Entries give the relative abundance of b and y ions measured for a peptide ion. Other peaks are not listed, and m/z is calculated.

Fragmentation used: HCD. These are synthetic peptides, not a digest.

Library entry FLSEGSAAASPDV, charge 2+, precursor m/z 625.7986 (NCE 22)
118.086 [50] (y1)
233.113 [40] (y2)
261.160 [90] (b2)
330.166 [1000] (y3)
348.192 [20] (b3)
417.198 [430] (y4)
477.234 [20] (b4)
488.235 [70] (y5)
559.272 [80] (y6)
621.288 [20] (b6)
630.309 [30] (y7)
692.325 [40] (b7)
717.341 [20] (y8)
763.362 [90] (b8)
774.363 [30] (y9)
834.399 [150] (b9)
903.405 [220] (y10)
921.431 [210] (b10)
990.437 [30] (y11)
1133.511 [70] (b12)

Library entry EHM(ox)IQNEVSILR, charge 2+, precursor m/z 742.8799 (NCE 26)
175.119 [351] (y1)
267.109 [946] (b2)
288.203 [189] (y2)
414.144 [487] (b3)
488.319 [297] (y4)
527.228 [324] (b4)
587.388 [297] (y5)
655.287 [406] (b5)
678.359 [541] (y11++)
716.430 [216] (y6)
830.473 [622] (y7)
898.372 [108] (b7)
958.532 [1000] (y8)
997.441 [135] (b8)
1071.616 [1000] (y9)
1218.651 [838] (y10)
1310.641 [81] (b11)

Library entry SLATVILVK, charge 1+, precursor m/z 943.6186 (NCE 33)
147.113 [174] (y1)
201.123 [283] (b2)
246.181 [239] (y2)
272.160 [283] (b3)
359.265 [565] (y3)
373.208 [587] (b4)
472.277 [1000] (b5)
472.349 [696] (y4)
571.418 [152] (y5)
585.361 [891] (b6)
672.465 [152] (y6)
698.445 [304] (b7)
743.503 [87] (y7)
797.513 [87] (b8)

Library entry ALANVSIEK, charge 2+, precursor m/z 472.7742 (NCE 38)
147.113 [280] (y1)
185.128 [1000] (b2)
256.166 [70] (b3)
276.155 [580] (y2)
370.208 [10] (b4)
389.239 [360] (y3)
476.271 [830] (y4)
575.340 [300] (y5)
689.383 [420] (y6)
760.420 [860] (y7)
873.504 [40] (y8)

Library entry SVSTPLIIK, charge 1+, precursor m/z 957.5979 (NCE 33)
147.113 [170] (y1)
187.108 [340] (b2)
260.197 [250] (y2)
373.281 [330] (y3)
375.187 [90] (b4)
472.240 [140] (b5)
583.418 [1000] (y5)
585.324 [240] (b6)
684.465 [120] (y6)
698.408 [130] (b7)
771.497 [100] (y7)